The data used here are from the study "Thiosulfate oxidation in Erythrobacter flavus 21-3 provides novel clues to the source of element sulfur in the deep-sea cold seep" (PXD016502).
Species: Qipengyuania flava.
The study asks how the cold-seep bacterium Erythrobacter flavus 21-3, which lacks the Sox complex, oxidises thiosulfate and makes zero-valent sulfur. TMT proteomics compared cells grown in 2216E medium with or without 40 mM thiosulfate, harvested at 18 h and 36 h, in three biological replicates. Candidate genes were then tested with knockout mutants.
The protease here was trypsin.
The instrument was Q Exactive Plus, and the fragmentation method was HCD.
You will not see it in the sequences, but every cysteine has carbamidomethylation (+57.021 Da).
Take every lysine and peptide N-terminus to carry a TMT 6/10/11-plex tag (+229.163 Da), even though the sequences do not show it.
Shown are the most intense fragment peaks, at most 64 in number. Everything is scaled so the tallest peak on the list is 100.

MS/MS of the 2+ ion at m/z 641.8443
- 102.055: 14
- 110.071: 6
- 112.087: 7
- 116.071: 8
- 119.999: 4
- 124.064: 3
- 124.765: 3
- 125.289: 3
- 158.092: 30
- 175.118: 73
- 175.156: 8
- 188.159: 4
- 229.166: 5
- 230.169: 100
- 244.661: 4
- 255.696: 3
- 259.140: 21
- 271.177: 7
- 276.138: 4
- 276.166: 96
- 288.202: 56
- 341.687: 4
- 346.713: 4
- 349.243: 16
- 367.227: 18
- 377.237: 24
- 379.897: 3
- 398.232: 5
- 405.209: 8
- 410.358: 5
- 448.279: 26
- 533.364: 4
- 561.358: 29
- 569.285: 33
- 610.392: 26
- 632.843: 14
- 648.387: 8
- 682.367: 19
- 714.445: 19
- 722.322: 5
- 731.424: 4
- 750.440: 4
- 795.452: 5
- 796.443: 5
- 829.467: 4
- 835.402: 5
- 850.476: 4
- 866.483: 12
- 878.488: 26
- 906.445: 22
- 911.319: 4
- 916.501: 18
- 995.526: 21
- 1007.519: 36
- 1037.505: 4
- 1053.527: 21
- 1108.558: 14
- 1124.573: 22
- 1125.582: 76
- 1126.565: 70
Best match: FAISTEETR
Certainty: near certain
Formula: C53[13C]4H92N13[15N]O19 | Theoretical neutral mass: 1281.6768 Da | Error: -2.1 ppm | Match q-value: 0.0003 | Species: Qipengyuania flava | Order not fixed by the main ion series: T5-E6
What each peak is:
| m/z | ion |
|---|---|
| 175.118 | y1 |
| 276.166 | y2 |
| 405.209 | y3 |
| 722.322 | y6 |
| 835.402 | y7 |
| 906.445 | y8 |
| 377.237 | b1 |
| 448.279 | b2 |
| 561.358 | b3 |
| 648.387 | b4 |
| 878.488 | b6 |
| 1007.519 | b7 |
| 1108.558 | b8 |
| 158.092 | y1-NH3 |
| 259.140 | y2-NH3 |
| 731.424 | b5-H2O |
| 349.243 | a1 |
| 533.364 | a3 |
| 632.843 | precursor-H2O^2+ |
| 102.055 | immonium E |
| 112.087 | immonium R-NH3 |
| 230.169 | whole tag |
Probably co-isolated: HSDLIAELR (2+, m/z 641.87): y2 288.202, b3 569.285, b4 682.367, y6 714.445, b5 795.452, y8 916.501, b7 995.526